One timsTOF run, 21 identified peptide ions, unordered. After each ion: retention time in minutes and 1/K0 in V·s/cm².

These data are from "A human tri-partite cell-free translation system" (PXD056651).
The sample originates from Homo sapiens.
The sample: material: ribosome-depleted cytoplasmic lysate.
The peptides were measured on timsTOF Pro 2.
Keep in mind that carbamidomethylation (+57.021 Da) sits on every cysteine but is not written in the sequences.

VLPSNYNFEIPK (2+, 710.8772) RT 73.6 min; 1/K0 = 1.033
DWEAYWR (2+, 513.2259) RT 71.3 min; 1/K0 = 0.817
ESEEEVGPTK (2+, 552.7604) RT 13.8 min; 1/K0 = 0.837
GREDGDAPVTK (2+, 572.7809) RT 9.3 min; 1/K0 = 0.862
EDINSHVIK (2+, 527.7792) RT 21.5 min; 1/K0 = 0.859
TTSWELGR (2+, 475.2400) RT 40.9 min; 1/K0 = 0.800
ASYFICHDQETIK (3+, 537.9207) RT 42.7 min; 1/K0 = 0.817
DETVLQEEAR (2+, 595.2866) RT 34.7 min; 1/K0 = 0.892
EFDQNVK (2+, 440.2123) RT 17.2 min; 1/K0 = 0.780
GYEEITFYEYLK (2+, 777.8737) RT 89.3 min; 1/K0 = 1.075
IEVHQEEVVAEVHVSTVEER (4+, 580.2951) RT 56.1 min; 1/K0 = 0.896
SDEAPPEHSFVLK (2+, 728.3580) RT 43.8 min; 1/K0 = 0.991
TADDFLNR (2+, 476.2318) RT 38.2 min; 1/K0 = 0.801
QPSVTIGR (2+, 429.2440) RT 27.3 min; 1/K0 = 0.769
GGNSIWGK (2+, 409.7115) RT 28.3 min; 1/K0 = 0.735
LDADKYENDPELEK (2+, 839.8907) RT 36.0 min; 1/K0 = 1.062
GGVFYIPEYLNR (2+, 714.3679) RT 88.0 min; 1/K0 = 0.975
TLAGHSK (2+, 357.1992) RT 2.2 min; 1/K0 = 0.709
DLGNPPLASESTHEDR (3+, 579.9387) RT 38.3 min; 1/K0 = 0.810
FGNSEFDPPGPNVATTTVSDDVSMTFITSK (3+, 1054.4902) RT 101.8 min; 1/K0 = 1.152
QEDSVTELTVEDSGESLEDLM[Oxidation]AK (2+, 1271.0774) RT 80.0 min; 1/K0 = 1.294